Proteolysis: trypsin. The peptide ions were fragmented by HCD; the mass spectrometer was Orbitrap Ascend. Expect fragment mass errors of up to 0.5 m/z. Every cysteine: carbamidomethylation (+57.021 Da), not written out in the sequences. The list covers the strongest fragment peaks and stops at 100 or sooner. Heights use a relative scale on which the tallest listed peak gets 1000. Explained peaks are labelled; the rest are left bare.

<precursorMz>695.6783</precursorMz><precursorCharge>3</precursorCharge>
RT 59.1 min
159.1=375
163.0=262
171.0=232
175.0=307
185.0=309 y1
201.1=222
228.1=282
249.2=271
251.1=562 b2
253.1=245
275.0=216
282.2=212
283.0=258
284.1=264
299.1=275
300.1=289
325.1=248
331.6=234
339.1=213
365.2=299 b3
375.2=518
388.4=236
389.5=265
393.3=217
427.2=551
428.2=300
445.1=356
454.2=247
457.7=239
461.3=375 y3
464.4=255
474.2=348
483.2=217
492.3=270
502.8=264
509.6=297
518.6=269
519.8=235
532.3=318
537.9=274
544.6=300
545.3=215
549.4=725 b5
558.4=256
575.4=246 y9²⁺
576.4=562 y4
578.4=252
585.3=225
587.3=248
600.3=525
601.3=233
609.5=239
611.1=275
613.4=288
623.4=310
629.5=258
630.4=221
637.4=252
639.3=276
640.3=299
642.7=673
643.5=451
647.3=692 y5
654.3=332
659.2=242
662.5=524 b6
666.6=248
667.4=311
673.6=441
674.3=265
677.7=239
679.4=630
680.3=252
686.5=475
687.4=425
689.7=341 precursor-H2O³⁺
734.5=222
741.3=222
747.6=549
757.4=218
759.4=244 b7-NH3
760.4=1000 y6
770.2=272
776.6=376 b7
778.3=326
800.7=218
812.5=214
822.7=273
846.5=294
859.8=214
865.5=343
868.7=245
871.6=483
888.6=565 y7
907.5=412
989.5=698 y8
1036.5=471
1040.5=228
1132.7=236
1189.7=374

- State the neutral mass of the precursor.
  It is 2084.013 Da, since (m/z − 1.00728) × 3 gives that value.

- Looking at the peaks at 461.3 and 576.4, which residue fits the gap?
  It works out to 115.1, which fits aspartate (D) (residue mass 115.0).

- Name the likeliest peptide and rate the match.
  IHNLALNCCTQLADLYR[Label:13C(6)15N(4)], 99%